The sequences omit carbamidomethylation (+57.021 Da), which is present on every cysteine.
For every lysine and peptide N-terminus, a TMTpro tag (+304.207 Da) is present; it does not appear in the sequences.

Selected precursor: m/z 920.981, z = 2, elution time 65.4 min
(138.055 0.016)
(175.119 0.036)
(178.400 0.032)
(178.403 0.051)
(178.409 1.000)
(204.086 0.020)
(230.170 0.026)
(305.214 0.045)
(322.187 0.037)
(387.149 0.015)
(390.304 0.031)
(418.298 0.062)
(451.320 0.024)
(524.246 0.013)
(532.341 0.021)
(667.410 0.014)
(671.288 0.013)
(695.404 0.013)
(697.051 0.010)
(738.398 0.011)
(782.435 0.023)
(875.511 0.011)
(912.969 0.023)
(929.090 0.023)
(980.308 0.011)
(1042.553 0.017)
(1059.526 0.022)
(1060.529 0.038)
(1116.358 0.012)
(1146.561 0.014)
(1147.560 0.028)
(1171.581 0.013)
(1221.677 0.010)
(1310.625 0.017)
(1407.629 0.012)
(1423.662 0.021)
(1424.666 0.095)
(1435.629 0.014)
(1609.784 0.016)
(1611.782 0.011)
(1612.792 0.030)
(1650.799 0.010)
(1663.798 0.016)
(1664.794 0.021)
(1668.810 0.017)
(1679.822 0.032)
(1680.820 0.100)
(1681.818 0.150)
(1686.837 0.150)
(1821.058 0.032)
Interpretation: INYSPYVNYFTR
Reliability: 90%
Close rivals: none
Modifications: only the fixed ones | Molecular formula: C81[13C]7H126N18[15N]2O23 | Calculated monoisotopic mass: 1839.9480 Da | Intensity explained: 13% | Cleavages seen: 6 of 11 | Taxon: Homo sapiens | Stretches of unproven order: P5-Y6, V7-T11
Ion assignments:
175.119  y1
305.214  intact tag
390.304  a1
418.298  b1
532.341  b2
667.410  a3
695.404  b3
782.435  b4
1042.553  b6
1059.526  y8
1146.561  y9
1423.662  y11

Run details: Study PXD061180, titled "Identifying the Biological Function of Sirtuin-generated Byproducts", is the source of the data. Origin (species): Homo sapiens. Proteins were subjected to digestion with trypsin. Run on Orbitrap Fusion Lumos, fragmented with HCD.